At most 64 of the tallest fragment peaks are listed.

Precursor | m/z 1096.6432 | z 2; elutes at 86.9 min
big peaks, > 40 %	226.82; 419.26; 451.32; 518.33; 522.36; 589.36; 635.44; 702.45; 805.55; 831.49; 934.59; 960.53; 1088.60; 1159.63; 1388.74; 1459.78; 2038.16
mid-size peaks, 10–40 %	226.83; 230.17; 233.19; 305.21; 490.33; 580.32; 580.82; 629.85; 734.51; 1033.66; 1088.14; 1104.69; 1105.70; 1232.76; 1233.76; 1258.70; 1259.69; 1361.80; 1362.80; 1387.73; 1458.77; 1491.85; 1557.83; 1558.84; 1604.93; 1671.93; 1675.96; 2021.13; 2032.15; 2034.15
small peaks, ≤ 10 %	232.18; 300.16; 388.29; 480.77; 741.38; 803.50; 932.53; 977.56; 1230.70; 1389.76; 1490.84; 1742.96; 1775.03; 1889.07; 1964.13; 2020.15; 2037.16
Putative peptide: (+304.21)-NVALEEQAVEAVLAK(+304.21)
Est. probability: 99%
Theoretical neutral mass: 2191.2709 Da
Residues whose order the peaks leave open: none
Annotated peaks: y1 451.32, y2 522.36, y3 635.44, y4 734.51, y5 805.55, y6 934.59, y7 1033.66, y8 1104.69, y9 1232.76, y10 1361.80, y11 1490.84, b1 419.26, b2 518.33, b3 589.36, b4 702.45, b5 831.49, b6 960.53, b7 1088.60, b8 1159.63, b9 1258.70, b10 1387.73, b11 1458.77, b12 1557.83, a2 490.33, a5 803.50, a6 932.53, a9 1230.70, int AVE 300.16, cleaved tag 305.21, y8 M+1 1105.70, y9 M+1 1233.76, b9 M+1 1259.69, y10 M+1 1362.80, b10 M+1 1388.74

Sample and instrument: The sample was digested using trypsin. The experiment used Orbitrap Fusion Lumos as its mass spectrometer.